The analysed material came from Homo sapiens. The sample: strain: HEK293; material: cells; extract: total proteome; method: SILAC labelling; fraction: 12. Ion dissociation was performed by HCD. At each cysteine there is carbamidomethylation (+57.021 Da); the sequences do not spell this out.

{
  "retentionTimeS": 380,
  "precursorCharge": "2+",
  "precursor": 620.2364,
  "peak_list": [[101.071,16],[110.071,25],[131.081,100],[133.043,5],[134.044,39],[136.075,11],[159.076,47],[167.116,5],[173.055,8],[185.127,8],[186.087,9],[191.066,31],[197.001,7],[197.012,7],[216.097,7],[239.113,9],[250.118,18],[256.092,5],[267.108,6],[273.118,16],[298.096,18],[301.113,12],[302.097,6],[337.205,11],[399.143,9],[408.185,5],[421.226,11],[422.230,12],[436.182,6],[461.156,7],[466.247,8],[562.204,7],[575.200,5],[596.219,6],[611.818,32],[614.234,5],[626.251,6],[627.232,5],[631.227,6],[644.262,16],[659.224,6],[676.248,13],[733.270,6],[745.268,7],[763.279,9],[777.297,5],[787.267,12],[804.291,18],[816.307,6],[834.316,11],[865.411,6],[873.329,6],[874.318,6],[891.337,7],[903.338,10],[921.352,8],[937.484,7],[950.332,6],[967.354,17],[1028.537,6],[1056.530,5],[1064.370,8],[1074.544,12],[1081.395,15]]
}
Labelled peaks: 134.044 = y1 +D; 191.066 = y2 +G; 644.262 = y6; 804.291 = y7 +C; 967.354 = y8 +Y; 1081.395 = y9 +N; 159.076 = b2 +SA; 273.118 = b3 +N; 436.182 = b4 +Y; 733.270 = b6 +CH; 834.316 = b7 +T; 921.352 = b8 +S; 173.055 = y2-H2O; 301.113 = y3-H2O; 302.097 = y3-NH3; 626.251 = y6-H2O; 627.232 = y6-NH3; 787.267 = y7-NH3; 950.332 = y8-NH3; 1064.370 = y9-NH3; 256.092 = b3-NH3; 816.307 = b7-H2O; 903.338 = b8-H2O; 131.081 = a2; 408.185 = a4; 186.087 = internal AN; 216.097 = internal SQ; 239.113 = internal HT; 298.096 = internal CH; 399.143 = internal CHT; 461.156 = internal YCH; 562.204 = internal YCHT; 575.200 = internal NYCH; 101.071 = imm(Q); 110.071 = imm(H); 133.043 = imm(C(cam)); 136.075 = imm(Y)
Potential peptides:
#1 SANYCHTSQGD, probability 0.99
Molecular formula: C48H70N16O21S; Precursor mass error: -3.2 ppm; Share of listed intensity explained: 70%; Cleavages seen: 9 of 10; Organism: Homo sapiens